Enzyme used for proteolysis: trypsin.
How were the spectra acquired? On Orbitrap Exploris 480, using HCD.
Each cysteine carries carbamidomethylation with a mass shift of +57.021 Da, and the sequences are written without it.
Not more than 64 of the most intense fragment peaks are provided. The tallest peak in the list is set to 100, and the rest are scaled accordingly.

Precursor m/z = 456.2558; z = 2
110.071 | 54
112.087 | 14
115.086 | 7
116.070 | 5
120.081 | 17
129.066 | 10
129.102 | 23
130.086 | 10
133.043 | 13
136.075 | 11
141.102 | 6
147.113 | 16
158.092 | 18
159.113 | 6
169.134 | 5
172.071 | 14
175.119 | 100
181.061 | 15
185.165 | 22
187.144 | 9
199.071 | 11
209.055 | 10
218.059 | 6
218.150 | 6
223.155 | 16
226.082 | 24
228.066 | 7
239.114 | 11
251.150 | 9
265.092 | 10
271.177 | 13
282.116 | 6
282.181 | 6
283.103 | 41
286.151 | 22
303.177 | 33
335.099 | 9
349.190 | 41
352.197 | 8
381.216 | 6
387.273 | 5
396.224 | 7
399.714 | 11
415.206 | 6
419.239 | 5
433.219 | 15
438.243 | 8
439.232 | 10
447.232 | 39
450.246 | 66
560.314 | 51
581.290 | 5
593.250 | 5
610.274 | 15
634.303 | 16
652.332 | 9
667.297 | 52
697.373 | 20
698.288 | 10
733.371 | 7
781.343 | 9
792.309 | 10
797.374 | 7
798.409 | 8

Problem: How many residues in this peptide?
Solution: A total of 8 residues.

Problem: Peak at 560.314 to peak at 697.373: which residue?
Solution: Delta = 137.059; match: histidine (H) (residue mass 137.059).

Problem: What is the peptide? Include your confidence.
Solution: LTHINTGR 95%

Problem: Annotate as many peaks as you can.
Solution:
imm. H 110.071
imm. R-NH3 112.087
y(1)-NH3 158.092
y(1) 175.119
a(2) 187.144
y(6)²⁺ 349.190
b(3) 352.197
y(7)²⁺ 399.714
y(4) 447.232
y(5) 560.314
y(6) 697.373

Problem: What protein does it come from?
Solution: Stromal cell-derived factor 2 (Sdf2, Q9DCT5), residues 94 to 101.

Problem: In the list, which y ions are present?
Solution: y1, y4, y5, y6 and y7.

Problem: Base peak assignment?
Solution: The m/z 175.119 peak is y(1), meaning the last residue (R), charge 1+.

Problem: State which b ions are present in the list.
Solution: b3.